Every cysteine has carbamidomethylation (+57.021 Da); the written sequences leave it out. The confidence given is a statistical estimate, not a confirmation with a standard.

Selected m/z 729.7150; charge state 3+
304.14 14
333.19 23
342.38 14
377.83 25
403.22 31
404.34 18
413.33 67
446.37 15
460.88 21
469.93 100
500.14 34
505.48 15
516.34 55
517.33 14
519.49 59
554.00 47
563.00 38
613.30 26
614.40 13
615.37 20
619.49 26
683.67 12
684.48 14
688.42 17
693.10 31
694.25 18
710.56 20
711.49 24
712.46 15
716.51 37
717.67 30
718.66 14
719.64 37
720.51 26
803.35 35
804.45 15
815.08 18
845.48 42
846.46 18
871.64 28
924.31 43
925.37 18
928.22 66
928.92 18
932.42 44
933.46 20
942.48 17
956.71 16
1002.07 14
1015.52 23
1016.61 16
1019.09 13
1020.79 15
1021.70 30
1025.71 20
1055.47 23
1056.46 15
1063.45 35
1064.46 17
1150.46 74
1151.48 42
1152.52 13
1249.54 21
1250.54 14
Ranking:
* HPVVIHAALVSMEDELLGEK: fair, 75%
* HPAVIHVALVSMEDELLGEK: speculative, 20%
Measured neutral mass: 2186.123 Da
Peaks accounted for for the leading candidate: 333.19 -> y3, 342.38 -> b6(2+), 377.83 -> b7(2+), 413.33 -> b8(2+), 446.37 -> y4, 469.93 -> b9(2+), 519.49 -> b10(2+), 554.00 -> b11-18(2+), 563.00 -> b11(2+), 688.42 -> y6, 693.10 -> b13(2+), 803.35 -> y7, 804.45 -> y7 iso1, 815.08 -> b15(2+), 871.64 -> b16(2+), 928.22 -> b17(2+), 932.42 -> y8, 933.46 -> y8 iso1, 956.71 -> b18(2+), 1025.71 -> y19(2+), 1063.45 -> y9, 1064.46 -> y9 iso1, 1150.46 -> y10, 1151.48 -> y10 iso1, 1249.54 -> y11, 1250.54 -> y11 iso1

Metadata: Proteins were subjected to digestion with trypsin. Spectrometer: LTQ Orbitrap Velos. MS2 resolution: low (0.5 m/z tolerance).